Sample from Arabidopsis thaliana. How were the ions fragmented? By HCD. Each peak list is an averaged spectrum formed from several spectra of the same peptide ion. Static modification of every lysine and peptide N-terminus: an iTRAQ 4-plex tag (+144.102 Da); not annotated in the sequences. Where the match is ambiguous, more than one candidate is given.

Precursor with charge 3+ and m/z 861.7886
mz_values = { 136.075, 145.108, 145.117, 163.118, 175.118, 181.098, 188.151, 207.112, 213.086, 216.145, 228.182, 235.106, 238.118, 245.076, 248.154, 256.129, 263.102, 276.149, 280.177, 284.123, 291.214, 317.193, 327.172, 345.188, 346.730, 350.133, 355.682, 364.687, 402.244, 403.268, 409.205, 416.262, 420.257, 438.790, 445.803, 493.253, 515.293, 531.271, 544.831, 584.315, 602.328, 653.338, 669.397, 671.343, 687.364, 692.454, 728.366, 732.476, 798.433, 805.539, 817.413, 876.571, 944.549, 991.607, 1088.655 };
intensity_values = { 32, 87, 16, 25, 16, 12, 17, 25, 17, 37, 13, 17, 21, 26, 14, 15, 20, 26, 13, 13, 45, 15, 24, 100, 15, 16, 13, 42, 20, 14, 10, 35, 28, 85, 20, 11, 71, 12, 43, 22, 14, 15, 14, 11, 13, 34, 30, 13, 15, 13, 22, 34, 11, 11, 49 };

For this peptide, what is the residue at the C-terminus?
Lysine (K).

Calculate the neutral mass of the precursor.
With 1.00728 as the proton mass, (m/z − 1.00728) × 3 = 2582.344 Da.

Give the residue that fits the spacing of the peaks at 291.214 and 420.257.
Gap of 129.043 observed, consistent with residue mass 129.043 for glutamate (E).

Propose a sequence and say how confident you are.
AEVASSGASSFDELPDALKEK 0.99

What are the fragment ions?
m/z 145.108: tag ion
m/z 188.151: a1
m/z 207.112: internal-SF-CO
m/z 213.086: internal-PD
m/z 216.145: b1
m/z 235.106: internal-SF
m/z 245.076: internal-DE
m/z 263.102: internal-FD
m/z 284.123: internal-PDA
m/z 291.214: y1
m/z 317.193: a2
m/z 345.188: b2
m/z 346.730: y3^2
m/z 350.133: internal-SFD
m/z 402.244: y2-H2O
m/z 403.268: y4^2
m/z 416.262: a3
m/z 420.257: y2
m/z 438.790: y5^2
m/z 515.293: b4
m/z 544.831: y7^2
m/z 584.315: b5-H2O
m/z 602.328: b5
m/z 669.397: internal-PDALK
m/z 671.343: b6-H2O
m/z 692.454: y3
m/z 728.366: b7-H2O
m/z 805.539: y4
m/z 817.413: b8
m/z 876.571: y5
m/z 991.607: y6
m/z 1088.655: y7